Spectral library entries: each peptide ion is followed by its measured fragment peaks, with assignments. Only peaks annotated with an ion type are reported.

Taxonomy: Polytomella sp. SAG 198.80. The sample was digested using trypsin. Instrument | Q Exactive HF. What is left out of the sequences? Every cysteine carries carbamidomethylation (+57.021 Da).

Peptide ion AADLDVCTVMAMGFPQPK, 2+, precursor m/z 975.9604
'201.123': 29 <internal TV>,
'226.119': 78 <internal PQ>,
'226.155': 24 <y2-H2O>,
'229.118': 43 <internal DL>,
'244.166': 204 <y2>,
'258.109': 191 <b3>,
'300.157': 23 <internal ADL>,
'343.197': 81 <a4>,
'344.146': 120 <internal DLD>,
'361.153': 23 <internal VCT>,
'371.191': 30 <b4>,
'415.180': 62 <internal ADLD>,
'443.214': 29 <internal DLDV>,
'469.277': 614 <y4>,
'486.217': 202 <b5>,
'567.276': 28 <b6-H2O>,
'585.290': 114 <b6>,
'616.350': 112 <y5>,
'673.366': 320 <y6>,
'745.316': 21 <b7>,
'804.409': 308 <y7>,
'875.443': 373 <y8>,
'1006.480': 665 <y9>,
'1105.553': 293 <y10>,
'1206.600': 518 <y11>,
'1366.625': 1000 <y12>,
'1465.687': 336 <y13>,
'1580.710': 305 <y14>
Probability: 99%

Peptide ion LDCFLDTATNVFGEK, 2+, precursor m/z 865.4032
'133.042': 12 <C(cam) immonium>,
'229.117': 11 <b2>,
'276.064': 12 <internal DC>,
'280.109': 27 <internal CF-CO>,
'308.104': 29 <internal CF>,
'333.173': 29 <y3>,
'389.146': 123 <b3>,
'421.187': 26 <internal CFL>,
'423.132': 29 <internal DCF>,
'480.242': 126 <y4>,
'508.220': 38 <a4>,
'536.213': 67 <b4>,
'579.308': 32 <y5>,
'693.350': 81 <y6>,
'794.396': 146 <y7>,
'966.484': 398 <y9>,
'1081.511': 1000 <y10>,
'1176.574': 119 <y11-H2O>,
'1194.590': 838 <y11>,
'1341.656': 360 <y12>
Probability: 99%

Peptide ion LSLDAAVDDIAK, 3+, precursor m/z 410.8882
'129.102': 76 <y1-H2O>,
'130.086': 42 <y1-NH3>,
'147.112': 108 <y1>,
'173.127': 126 <a2>,
'201.122': 136 <b2>,
'218.149': 180 <y2>,
'258.106': 86 <internal DAA>,
'296.196': 72 <b3-H2O>,
'298.138': 67 <internal SLD-H2O>,
'300.154': 90 <internal LDA>,
'316.149': 202 <internal SLD>,
'330.127': 233 <internal VDD>,
'331.231': 94 <y3>,
'344.144': 176 <internal DDI>,
'387.188': 144 <internal SLDA>,
'429.234': 165 <b4>,
'446.260': 239 <y4>,
'561.286': 1000 <y5>,
'660.349': 433 <y6>
Probability: 99%

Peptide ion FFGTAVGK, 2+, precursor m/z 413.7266
'120.081': 657 <F immonium>,
'129.102': 101 <y1-H2O>,
'130.087': 32 <y1-NH3>,
'143.118': 17 <internal AV-CO>,
'147.113': 78 <y1>,
'171.113': 18 <internal AV>,
'187.108': 13 <y2-NH3>,
'204.134': 212 <y2>,
'212.103': 191 <internal GTA-H2O>,
'230.113': 113 <internal GTA>,
'267.149': 356 <a2>,
'295.145': 35 <b2>,
'303.202': 229 <y3>,
'306.145': 35 <internal FGT>,
'374.240': 106 <y4>,
'377.183': 51 <internal FGTA>,
'475.289': 72 <y5>,
'532.308': 1000 <y6>,
'679.376': 431 <y7>
Probability: 99%